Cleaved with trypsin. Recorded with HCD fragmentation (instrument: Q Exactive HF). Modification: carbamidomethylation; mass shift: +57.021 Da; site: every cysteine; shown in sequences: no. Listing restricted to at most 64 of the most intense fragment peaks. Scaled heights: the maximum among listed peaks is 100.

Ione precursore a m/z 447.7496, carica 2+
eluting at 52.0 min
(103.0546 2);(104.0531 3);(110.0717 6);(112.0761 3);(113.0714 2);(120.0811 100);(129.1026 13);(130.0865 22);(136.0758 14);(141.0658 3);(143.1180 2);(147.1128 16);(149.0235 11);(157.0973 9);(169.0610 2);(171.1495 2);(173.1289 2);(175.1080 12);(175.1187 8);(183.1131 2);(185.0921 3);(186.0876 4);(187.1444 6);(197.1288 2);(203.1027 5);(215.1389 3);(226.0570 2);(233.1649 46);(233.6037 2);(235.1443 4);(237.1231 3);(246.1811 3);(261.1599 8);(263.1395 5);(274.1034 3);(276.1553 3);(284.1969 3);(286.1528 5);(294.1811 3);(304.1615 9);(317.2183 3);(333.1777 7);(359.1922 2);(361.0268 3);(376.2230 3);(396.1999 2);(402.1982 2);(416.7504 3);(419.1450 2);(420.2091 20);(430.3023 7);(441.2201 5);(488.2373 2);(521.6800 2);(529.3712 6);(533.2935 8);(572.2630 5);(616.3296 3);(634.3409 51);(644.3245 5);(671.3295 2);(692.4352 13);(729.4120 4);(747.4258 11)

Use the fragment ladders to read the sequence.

Charge 2+ and m/z 447.7496 put the neutral mass of the precursor at 893.485 Da.

From the C-terminus, the y series, with water plus one proton (19.018) as its origin:
y1 147.1128: +128.0950 = K
y2 276.1553: +129.0425 = E
y3 333.1777: +57.0224 = G
y4 420.2091: +87.0314 = S
y5 533.2935: +113.0844 = L/I
y6 634.3409: +101.0474 = T
y7 747.4258: +113.0849 = L/I
Intact peptide (MH+) less the final y ion: 147.07 = F

Assigned peptide FLTLSGEK, theoretical mass 893.486 Da. Caveat: nothing in these steps tells L from I.

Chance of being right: 0.99
Peaks accounted for: 120.08 F immonium | 129.10 y(1)-H2O | 130.09 y(1)-NH3 | 147.11 y(1) | 187.14 int LT-CO | 197.13 int LT-H2O | 215.14 int LT | 233.16 a(2) | 261.16 b(2) | 274.10 int SGE | 276.16 y(2) | 333.18 y(3) | 359.19 int TLSG | 402.20 y(4)-H2O | 420.21 y(4) | 533.29 y(5) | 616.33 y(6)-H2O | 634.34 y(6) | 729.41 y(7)-H2O | 747.43 y(7)
Likely interfering peptide: TTYVLAVK, charge 2, m/z 447.77; its peaks: 203.10 b(2) | 246.18 y(2) | 317.22 y(3) | 430.30 y(4) | 529.37 y(5) | 692.44 y(6)